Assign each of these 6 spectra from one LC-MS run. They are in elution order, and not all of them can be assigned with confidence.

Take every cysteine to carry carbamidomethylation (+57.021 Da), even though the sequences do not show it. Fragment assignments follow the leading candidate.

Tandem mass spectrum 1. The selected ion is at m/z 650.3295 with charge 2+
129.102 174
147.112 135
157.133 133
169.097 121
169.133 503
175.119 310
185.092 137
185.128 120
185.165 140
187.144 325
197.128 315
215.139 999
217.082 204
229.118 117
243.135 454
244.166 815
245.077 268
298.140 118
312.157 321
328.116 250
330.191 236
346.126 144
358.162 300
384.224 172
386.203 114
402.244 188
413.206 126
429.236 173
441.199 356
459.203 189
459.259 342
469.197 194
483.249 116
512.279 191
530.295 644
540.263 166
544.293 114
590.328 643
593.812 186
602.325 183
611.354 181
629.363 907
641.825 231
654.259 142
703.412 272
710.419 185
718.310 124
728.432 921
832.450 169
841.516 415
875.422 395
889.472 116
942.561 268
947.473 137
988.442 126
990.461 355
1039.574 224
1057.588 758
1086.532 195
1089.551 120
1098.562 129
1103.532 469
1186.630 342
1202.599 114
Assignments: 169.133 (a2); 1103.532 (y11); 875.422 (y9); 197.128 (b2); 175.119 (y1); 402.244 (y4); 602.325 (y6); 1202.599 (y12)
Peptide call: PVLDGTDAEGVAR (95%)

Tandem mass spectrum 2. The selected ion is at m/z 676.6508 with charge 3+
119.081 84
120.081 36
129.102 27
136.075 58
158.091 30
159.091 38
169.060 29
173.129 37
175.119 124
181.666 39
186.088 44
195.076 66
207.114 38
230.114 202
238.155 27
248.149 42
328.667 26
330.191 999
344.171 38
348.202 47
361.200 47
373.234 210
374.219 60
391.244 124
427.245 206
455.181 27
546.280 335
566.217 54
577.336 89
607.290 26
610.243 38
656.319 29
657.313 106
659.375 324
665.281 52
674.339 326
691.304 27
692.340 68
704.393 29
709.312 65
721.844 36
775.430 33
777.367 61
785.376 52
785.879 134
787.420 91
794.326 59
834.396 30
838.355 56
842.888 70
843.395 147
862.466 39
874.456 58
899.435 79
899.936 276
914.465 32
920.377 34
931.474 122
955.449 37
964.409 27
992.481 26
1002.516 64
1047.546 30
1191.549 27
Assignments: 546.280 (y4); 674.339 (y5); 230.114 (b2); 175.119 (y1); 931.474 (y8); 657.313 (y5-17); 787.420 (y6); 709.312 (b6); 1002.516 (y9); 874.456 (y7); 838.355 (b7); 361.200 (y2); 610.243 (b5); 159.091 (immonium W); 344.171 (y2-17); 158.091 (y1-17); 691.304 (b6-18)
Peptide call: TQIDQVESTAGSLQGQWR plus an aluminium ion in place of three protons (+23.958 Da), site not determined (90%)

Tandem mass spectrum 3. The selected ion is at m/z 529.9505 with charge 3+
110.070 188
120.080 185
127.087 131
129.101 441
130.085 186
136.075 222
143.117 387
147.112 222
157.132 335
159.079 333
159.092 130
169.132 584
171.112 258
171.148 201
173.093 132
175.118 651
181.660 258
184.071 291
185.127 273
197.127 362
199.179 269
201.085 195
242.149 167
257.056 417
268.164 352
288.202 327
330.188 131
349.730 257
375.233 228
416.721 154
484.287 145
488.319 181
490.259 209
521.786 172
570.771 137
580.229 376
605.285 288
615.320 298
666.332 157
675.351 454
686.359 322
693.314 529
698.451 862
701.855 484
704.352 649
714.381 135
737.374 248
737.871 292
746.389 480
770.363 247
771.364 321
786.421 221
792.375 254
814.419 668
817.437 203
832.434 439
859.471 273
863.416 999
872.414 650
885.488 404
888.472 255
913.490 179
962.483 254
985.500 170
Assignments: 175.118 (y1); 701.855 (y12(2+)); 157.132 (a2); 288.202 (y2); 737.871 (y13(2+) 13C); 185.127 (b2); 737.374 (y13(2+)); 666.332 (y11(2+))
Peptide call: LAATGCEIETRPLR with an M+1 precursor (75%)

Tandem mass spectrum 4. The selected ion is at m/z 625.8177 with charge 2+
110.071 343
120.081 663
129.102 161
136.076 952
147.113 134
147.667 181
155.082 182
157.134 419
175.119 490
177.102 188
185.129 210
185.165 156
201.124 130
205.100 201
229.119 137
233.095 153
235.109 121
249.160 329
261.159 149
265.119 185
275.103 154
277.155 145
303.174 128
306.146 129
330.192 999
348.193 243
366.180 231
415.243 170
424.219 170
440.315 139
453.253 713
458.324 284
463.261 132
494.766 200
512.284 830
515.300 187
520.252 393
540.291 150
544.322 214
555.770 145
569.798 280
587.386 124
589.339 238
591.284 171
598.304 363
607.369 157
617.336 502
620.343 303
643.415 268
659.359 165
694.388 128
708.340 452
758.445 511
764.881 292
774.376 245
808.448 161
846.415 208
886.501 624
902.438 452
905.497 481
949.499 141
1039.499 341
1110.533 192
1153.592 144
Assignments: 136.076 (immonium Y); 120.081 (immonium F); 620.343 (y5); 155.082 (b2); 424.219 (y3); 129.102 (y1-18); 261.159 (y2); 1153.592 (y10); 949.499 (y8); 147.113 (y1)
Peptide call: PGFTVEPVYNK (75%)

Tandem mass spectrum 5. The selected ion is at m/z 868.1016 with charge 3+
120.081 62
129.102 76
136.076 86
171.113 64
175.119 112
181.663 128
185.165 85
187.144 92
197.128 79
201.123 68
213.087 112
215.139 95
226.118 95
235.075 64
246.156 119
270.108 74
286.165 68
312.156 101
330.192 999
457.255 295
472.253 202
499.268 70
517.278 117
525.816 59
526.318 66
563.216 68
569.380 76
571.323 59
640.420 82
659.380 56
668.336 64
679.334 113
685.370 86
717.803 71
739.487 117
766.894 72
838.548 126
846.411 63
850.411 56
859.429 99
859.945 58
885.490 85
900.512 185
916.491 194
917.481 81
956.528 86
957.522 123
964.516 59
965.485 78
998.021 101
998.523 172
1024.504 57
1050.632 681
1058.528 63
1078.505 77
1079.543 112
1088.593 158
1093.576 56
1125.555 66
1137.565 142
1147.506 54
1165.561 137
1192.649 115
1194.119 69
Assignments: 1050.632 (y10); 838.548 (y8); 246.156 (y2); 739.487 (y7); 175.119 (y1); 640.420 (y6); 569.380 (y5); 563.216 (b5); 526.318 (y10(2+) 13C); 235.075 (b2); 525.816 (y10(2+))
Peptide call: M[Oxidation]SEQAEGKDTAAESVPDVVAPLIAR with an M+2 precursor (90%)

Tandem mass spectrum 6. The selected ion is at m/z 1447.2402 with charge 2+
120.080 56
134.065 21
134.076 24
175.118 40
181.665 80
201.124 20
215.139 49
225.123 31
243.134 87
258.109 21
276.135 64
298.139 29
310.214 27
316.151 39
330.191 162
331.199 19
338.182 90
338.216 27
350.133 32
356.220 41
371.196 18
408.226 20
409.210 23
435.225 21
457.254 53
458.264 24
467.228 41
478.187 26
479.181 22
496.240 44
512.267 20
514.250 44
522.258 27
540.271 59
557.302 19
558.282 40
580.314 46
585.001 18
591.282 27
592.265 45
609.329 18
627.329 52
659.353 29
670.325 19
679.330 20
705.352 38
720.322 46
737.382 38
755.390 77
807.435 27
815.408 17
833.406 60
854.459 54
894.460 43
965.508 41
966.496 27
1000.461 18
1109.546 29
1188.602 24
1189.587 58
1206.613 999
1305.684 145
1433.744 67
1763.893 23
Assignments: 1206.613 (y11); 1305.684 (y12); 338.182 (y2); 243.134 (b2); 1433.744 (y13); 276.135 (internal-FQ); 833.406 (b7); 540.271 (b5-18); 1189.587 (y11-17); 120.080 (immonium F); 215.139 (a2); 580.314 (y4); 514.250 (internal-PSISE); 894.460 (y7); 965.508 (y8); 467.228 (y3); 356.220 (b3); 558.282 (b5); 175.118 (y1); 316.151 (internal-ISD); 705.352 (b6); 350.133 (internal-SDF); 225.123 (b2-18); 1109.546 (y10); 298.139 (internal-ISD-18); 807.435 (y6); 1188.602 (y11-18); 201.124 (internal-IS); 1000.461 (b9-17); 371.196 (internal-EIQ); 815.408 (b7-18)
Peptide call: ELISDFQPSISEIQVPGSASNLLEYR with an M+1 precursor (99%)

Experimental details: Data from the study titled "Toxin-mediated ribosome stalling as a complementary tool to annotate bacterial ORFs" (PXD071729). The sample was sourced from Mycobacterium tuberculosis H37Rv. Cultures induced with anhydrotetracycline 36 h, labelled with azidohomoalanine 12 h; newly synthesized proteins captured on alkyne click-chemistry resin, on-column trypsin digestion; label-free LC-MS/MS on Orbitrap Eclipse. Protein cleavage by trypsin. The instrument in this experiment was Orbitrap Eclipse.